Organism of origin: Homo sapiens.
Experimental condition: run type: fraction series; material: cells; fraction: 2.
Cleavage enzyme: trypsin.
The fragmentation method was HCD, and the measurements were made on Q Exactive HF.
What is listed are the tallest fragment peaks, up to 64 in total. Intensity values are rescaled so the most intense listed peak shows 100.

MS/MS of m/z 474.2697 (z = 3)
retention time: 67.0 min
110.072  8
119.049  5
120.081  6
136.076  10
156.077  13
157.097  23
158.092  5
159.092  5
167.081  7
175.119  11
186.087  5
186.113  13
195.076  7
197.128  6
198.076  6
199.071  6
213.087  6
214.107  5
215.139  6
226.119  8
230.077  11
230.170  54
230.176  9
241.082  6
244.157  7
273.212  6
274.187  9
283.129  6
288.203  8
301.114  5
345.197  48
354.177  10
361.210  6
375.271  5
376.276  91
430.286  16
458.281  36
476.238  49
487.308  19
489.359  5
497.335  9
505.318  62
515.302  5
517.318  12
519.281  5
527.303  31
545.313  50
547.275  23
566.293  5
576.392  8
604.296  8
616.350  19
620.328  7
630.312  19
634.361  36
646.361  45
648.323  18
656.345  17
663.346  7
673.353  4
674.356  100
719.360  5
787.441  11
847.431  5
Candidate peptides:
* [TMT6plex]-DLSELEEK[TMT6plex] 0.99
Modified residues: a TMT 6/10/11-plex tag on the N-terminus and a TMT 6/10/11-plex tag on K8
Theoretical neutral mass: 1419.7863 Da
Precursor mass error: +0.7 ppm
Backbone bonds with an ion: 7 of 7
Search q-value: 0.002
Organism: Homo sapiens
Order not shown by the fragments: none
Peak assignments: 230.170: whole tag; 244.157: y2-H2O 2+; 345.197: b1; 376.276: y1; 430.286: a2; 458.281: b2; 487.308: y2-H2O; 505.318: y2; 517.318: a3; 527.303: b3-H2O; 545.313: b3; 616.350: y3-H2O; 634.361: y3; 646.361: a4; 656.345: b4-H2O; 674.356: b4; 787.441: b5